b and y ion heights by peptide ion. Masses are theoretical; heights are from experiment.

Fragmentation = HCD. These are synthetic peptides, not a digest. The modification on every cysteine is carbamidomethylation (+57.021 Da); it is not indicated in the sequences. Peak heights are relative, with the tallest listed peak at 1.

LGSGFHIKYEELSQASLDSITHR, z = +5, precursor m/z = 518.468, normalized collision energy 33
m/z 171.11 (0.47) [b2];
m/z 175.12 (0.27) [y1];
m/z 207.12 (0.07) [y3++];
m/z 258.14 (0.06) [b3];
m/z 263.66 (0.09) [y4++];
m/z 307.17 (0.14) [y5++];
m/z 312.18 (0.20) [y2];
m/z 364.69 (0.19) [y6++];
m/z 413.23 (0.89) [y3];
m/z 421.23 (0.22) [y7++];
m/z 464.75 (0.31) [y8++];
m/z 500.26 (0.39) [y9++];
m/z 502.27 (0.04) [b9++];
m/z 526.31 (0.32) [y4];
m/z 554.28 (0.04) [b15+++];
m/z 564.29 (0.06) [y10++];
m/z 566.79 (0.06) [b10++];
m/z 583.29 (0.22) [b16+++];
m/z 599.29 (0.22) [b6];
m/z 607.81 (0.15) [y11++];
m/z 613.34 (0.77) [y5];
m/z 631.31 (0.30) [b11++];
m/z 664.35 (0.06) [y12++];
m/z 687.86 (0.11) [b12++];
m/z 712.38 (0.13) [b7];
m/z 728.37 (1.00) [y6];
m/z 731.37 (0.14) [b13++];
m/z 795.40 (0.06) [b14++];
m/z 841.45 (0.28) [y7];
m/z 928.48 (0.23) [y8];
m/z 999.52 (0.15) [y9]

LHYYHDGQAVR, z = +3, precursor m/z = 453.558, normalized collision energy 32
m/z 175.12 (0.28) [y1];
m/z 251.15 (0.69) [b2];
m/z 274.19 (0.08) [y2];
m/z 345.22 (0.27) [y3];
m/z 357.67 (0.08) [b5++];
m/z 391.70 (1.00) [y7++];
m/z 414.21 (0.23) [b3];
m/z 415.19 (0.10) [b6++];
m/z 443.70 (0.04) [b7++];
m/z 473.23 (0.22) [y8++];
m/z 473.28 (0.11) [y4];
m/z 507.73 (0.03) [b8++];
m/z 530.30 (0.93) [y5];
m/z 543.24 (0.03) [b9++];
m/z 554.76 (0.47) [y9++];
m/z 577.28 (0.05) [b4];
m/z 623.29 (0.20) [y10++];
m/z 645.33 (0.93) [y6];
m/z 714.34 (0.01) [b5];
m/z 782.39 (0.38) [y7];
m/z 945.45 (0.18) [y8];
m/z 1108.52 (0.05) [y9]

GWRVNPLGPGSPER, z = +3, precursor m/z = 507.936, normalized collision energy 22
m/z 244.11 (0.01) [b2];
m/z 244.63 (0.01) [y4++];
m/z 307.16 (0.05) [b5++];
m/z 321.66 (0.69) [y6++];
m/z 350.17 (0.26) [y7++];
m/z 355.69 (0.48) [b6++];
m/z 400.21 (0.01) [b3];
m/z 401.21 (0.07) [y3];
m/z 412.23 (0.28) [b7++];
m/z 440.74 (0.33) [b8++];
m/z 455.24 (0.06) [y9++];
m/z 488.25 (0.04) [y4];
m/z 489.27 (0.02) [b9++];
m/z 499.28 (0.01) [b4];
m/z 512.26 (0.01) [y10++];
m/z 517.78 (0.01) [b10++];
m/z 545.27 (0.10) [y5];
m/z 561.30 (0.02) [b11++];
m/z 561.80 (0.01) [y11++];
m/z 613.32 (0.21) [b5];
m/z 639.85 (0.01) [y12++];
m/z 642.32 (0.46) [y6];
m/z 699.34 (1.00) [y7];
m/z 710.37 (0.01) [b6];
m/z 812.43 (0.01) [y8];
m/z 823.46 (0.17) [b7];
m/z 880.48 (0.27) [b8];
m/z 909.48 (0.01) [y9]